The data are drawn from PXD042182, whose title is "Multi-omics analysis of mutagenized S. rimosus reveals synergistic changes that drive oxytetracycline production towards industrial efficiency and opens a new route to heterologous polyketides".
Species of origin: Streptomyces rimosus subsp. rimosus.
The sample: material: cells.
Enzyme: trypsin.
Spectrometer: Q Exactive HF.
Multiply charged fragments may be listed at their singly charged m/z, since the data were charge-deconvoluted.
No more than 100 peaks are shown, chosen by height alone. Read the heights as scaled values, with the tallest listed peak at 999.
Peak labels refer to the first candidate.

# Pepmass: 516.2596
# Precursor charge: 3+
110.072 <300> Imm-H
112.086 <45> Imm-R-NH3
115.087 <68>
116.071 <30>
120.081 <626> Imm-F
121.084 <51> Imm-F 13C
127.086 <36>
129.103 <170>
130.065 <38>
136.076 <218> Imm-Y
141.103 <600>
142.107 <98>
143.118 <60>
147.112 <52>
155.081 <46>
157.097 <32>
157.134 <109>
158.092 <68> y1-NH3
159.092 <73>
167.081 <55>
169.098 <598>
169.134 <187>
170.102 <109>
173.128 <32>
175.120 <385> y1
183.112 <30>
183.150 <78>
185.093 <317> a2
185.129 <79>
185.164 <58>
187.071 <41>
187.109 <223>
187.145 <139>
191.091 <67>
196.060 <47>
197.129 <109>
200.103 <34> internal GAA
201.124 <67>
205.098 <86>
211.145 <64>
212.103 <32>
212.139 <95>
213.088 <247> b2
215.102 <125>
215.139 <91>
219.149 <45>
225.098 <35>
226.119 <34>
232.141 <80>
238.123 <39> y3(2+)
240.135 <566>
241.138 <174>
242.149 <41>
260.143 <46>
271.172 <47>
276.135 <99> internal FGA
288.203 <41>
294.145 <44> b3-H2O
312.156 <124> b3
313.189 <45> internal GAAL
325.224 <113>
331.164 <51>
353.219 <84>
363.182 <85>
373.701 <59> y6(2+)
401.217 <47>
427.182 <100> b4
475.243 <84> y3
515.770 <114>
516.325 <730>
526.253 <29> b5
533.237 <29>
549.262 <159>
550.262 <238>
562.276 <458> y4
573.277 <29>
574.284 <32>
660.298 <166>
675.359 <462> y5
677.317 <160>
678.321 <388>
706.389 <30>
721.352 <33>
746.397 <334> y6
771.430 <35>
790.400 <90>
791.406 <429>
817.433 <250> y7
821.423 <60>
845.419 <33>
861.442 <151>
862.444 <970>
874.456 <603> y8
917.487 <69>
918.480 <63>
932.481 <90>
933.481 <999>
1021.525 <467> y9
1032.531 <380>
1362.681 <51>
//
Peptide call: DPVDVFGAALSHYR
Estimated confidence: confident
Other candidates: nothing close
Chemical formula: C70H103N19O21 | Error: -0.4 ppm | Bonds covered: 11 of 13 | Source protein: NAD-specific glutamate dehydrogenase (gdhB2, A0ABY3Z564) | Location: 59-72 | Protein's organism: Streptomyces rimosus | Measured neutral mass: 1545.757 Da